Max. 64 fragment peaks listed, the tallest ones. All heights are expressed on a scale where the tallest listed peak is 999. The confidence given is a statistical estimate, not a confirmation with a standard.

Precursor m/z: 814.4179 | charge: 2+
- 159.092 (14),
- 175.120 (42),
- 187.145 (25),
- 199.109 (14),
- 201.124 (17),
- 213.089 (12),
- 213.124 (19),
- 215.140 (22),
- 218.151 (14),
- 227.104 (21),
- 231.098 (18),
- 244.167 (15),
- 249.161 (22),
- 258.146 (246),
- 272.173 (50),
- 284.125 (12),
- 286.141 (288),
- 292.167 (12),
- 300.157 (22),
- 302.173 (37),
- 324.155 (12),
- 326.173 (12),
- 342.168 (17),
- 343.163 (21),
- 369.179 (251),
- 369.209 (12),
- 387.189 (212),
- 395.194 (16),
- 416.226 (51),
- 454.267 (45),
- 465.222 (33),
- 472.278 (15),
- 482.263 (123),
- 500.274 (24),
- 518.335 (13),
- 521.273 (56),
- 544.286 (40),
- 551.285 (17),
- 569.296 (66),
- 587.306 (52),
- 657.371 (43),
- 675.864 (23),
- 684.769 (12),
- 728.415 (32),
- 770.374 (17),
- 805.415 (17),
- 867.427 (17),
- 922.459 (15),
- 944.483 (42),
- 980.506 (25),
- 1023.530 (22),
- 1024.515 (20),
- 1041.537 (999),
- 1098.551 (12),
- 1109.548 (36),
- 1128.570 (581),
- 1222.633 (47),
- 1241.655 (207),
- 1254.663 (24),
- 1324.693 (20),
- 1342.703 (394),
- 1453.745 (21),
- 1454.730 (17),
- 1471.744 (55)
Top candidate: [Carbamidomethyl]-VETLSPESALQGSPR
Conf.: toss-up
Next best: VE[Carbamidomethyl]TLSPESALQGSPR - long shot
Measured neutral mass: 1626.821 Da
Assigned peaks, taking the likeliest candidate: y(1) 175.120, TL-28 internal 187.145, PE-28 internal 199.109, LS internal 201.124, ET-18 internal 213.089, TL internal 215.140, PE internal 227.104, ET internal 231.098, a(2) 258.146, y(2) 272.173, b(2) 286.141, TLS internal 302.173, b(3)-18 369.179, b(3) 387.189, y(4) 416.226, a(4) 472.278, b(4)-18 482.263, b(4) 500.274, y(10)^2 521.273, y(5) 544.286, b(5)-18 569.296, b(5) 587.306, y(6) 657.371, y(7) 728.415, prec-18^2 805.415, y(9) 944.483, y(10)-18 1023.530, y(10)-17 1024.515, y(10) 1041.537, y(11) 1128.570, y(12) 1241.655, y(13)-18 1324.693, y(13) 1342.703, y(14)-17 1454.730, y(14) 1471.744

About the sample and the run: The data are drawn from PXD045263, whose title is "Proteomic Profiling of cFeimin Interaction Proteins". The sample analysed here came from Homo sapiens. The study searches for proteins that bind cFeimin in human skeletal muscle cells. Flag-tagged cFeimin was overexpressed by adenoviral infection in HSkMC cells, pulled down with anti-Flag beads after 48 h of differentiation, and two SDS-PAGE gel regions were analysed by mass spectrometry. Recorded for this sample: strain: HSkMC; material: skeletal muscle cells; genotype: overexpression of Flag-tagged cFeimin; treatment: adenoviral infection; bait Flag-cFeimin; time: 48 h differentiation; extract: anti-Flag (DYKDDDK) agarose pull-down; fraction: gel region 50-75 kDa. The protein sample was treated with trypsin for digestion. How were the spectra acquired? On Orbitrap Fusion, using HCD.